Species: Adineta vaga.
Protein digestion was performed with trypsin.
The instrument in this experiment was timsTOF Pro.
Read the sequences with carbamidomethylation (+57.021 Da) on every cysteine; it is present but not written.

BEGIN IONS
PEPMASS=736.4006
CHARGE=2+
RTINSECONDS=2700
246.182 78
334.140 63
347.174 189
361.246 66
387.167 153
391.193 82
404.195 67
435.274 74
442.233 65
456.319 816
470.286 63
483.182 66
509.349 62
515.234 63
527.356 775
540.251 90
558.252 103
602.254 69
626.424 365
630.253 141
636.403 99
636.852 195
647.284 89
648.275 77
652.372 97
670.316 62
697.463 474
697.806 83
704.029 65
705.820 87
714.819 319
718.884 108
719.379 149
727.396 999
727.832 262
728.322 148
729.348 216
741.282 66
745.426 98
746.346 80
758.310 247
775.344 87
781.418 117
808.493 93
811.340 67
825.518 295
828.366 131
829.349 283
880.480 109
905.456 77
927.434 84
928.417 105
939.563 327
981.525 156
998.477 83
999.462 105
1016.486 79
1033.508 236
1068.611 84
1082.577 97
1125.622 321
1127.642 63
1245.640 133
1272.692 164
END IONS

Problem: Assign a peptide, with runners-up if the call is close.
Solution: {"QAFGENQAVAPLVK": 0.99}

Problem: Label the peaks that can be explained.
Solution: parent-H2O²⁺ (727.396), y(4) (456.319), y(5) (527.356), y(7) (697.463), y(6) (626.424), y(9) (939.563), y(11) (1125.622), y(8) (825.518), b(8)-NH3 (829.349), b(7)-NH3 (758.310), y(12)²⁺ (636.852), b(3) (347.174), y(12) (1272.692), b(4)-NH3 (387.167), b(6)-NH3 (630.253), b(8)-H2O (828.366), b(10)-NH3 (999.462), b(9)-NH3 (928.417), y(8)-NH3 (808.493), b(6) (647.284), b(7) (775.344), y(10) (1068.611), b(9)-H2O (927.434), b(10)-H2O (998.477), b(10) (1016.486), y(2) (246.182), b(4) (404.195), b(5)-H2O (515.234), y(9)²⁺ (470.286), internal-FGE (334.140)

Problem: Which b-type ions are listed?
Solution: b3, b4, b6, b7 and b10.

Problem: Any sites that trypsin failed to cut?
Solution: None were missed.

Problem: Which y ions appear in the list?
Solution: y2, y4, y5, y6, y7, y8, y9, y10, y11 and y12.

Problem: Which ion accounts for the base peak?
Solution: The peak at m/z 727.396 is assigned to parent-H2O²⁺, which represents the whole peptide after loss of water.